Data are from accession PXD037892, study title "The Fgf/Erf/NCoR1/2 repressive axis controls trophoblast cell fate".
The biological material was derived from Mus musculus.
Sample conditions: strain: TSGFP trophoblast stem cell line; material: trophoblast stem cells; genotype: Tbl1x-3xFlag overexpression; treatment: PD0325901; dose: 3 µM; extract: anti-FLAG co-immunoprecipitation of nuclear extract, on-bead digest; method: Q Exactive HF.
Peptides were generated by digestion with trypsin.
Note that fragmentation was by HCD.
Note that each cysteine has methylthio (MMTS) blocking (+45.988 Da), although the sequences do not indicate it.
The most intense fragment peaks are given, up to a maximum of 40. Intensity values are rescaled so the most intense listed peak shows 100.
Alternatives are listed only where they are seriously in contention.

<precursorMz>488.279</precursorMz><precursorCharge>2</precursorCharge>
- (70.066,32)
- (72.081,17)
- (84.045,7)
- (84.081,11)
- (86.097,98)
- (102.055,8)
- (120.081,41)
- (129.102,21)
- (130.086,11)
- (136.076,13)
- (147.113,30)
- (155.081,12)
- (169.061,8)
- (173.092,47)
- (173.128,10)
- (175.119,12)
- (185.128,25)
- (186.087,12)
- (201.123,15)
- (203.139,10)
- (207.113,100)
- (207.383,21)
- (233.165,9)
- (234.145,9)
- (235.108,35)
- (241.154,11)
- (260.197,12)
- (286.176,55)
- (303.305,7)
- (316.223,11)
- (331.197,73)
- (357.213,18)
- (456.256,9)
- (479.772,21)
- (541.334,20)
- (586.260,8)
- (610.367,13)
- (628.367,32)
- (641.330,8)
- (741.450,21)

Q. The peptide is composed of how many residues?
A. Number of residues: 9.

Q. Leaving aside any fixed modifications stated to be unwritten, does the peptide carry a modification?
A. None.

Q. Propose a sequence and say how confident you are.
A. SFISPIPSK, 99%

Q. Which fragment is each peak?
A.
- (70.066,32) imm. P
- (72.081,17) ?
- (84.045,7) ?
- (84.081,11) imm. K-NH3
- (86.097,98) imm. L/I
- (102.055,8) ?
- (120.081,41) imm. F
- (129.102,21) y1-H2O
- (130.086,11) y1-NH3
- (136.076,13) ?
- (147.113,30) y1
- (155.081,12) ?
- (169.061,8) ?
- (173.092,47) ?
- (173.128,10) internal IS-CO
- (175.119,12) ?
- (185.128,25) ?
- (186.087,12) ?
- (201.123,15) internal IS
- (203.139,10) ?
- (207.113,100) a2
- (207.383,21) ?
- (233.165,9) ?
- (234.145,9) y2
- (235.108,35) b2
- (241.154,11) ?
- (260.197,12) ?
- (286.176,55) ?
- (303.305,7) ?
- (316.223,11) ?
- (331.197,73) y3
- (357.213,18) ?
- (456.256,9) ?
- (479.772,21) ?
- (541.334,20) y5
- (586.260,8) ?
- (610.367,13) ?
- (628.367,32) y6
- (641.330,8) ?
- (741.450,21) y7

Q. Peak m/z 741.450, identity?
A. Assignment for m/z 741.450: y7, i.e. the last 7 residues (ISPIPSK), charge 1+.

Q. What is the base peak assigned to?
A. At m/z 207.113 the ion is a2, which denotes the first 2 residues (SF), charge 1+, minus CO.

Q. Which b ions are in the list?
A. b2.